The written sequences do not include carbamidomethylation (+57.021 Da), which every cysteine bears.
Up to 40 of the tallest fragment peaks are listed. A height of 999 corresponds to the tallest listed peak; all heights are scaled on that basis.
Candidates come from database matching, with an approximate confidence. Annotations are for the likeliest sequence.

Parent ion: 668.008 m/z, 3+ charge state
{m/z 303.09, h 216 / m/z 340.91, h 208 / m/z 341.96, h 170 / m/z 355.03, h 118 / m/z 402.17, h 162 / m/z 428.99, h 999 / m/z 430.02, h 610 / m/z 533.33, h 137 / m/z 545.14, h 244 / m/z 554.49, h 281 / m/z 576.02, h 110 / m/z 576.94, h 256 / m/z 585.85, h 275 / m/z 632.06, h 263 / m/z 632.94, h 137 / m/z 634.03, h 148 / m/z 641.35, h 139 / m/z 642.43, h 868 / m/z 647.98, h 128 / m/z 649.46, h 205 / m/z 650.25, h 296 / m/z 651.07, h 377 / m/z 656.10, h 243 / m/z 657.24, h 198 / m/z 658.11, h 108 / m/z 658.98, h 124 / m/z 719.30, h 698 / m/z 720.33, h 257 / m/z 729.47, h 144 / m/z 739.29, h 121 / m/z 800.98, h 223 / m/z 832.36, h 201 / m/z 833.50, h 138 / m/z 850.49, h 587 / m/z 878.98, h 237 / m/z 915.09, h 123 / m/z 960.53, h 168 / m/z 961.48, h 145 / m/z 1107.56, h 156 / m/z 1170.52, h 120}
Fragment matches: 303.09 (y3); 402.17 (y4); 533.33 (y5); 719.30 (y7); 832.36 (y8); 729.47 (y14++); 545.14 (b5); 1170.52 (b11); 585.85 (b11++); 642.43 (b12++); 800.98 (b15++); 850.49 (b16++); 739.29 (b7-NH3); 576.94 (b11-H2O++); 878.98 (b17++ or y17++); 720.33 (y7 13C); 833.50 (y8 13C)
Matches: {"MNDIAPNLTSLIGEMVGAR": "good, 90%"}
Modifications: none; Matched intensity: 47%; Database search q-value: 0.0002

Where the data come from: Peptides were produced with trypsin as the protease. Frag. method: CID. Low-resolution MS/MS; allow 0.5 m/z on fragment masses.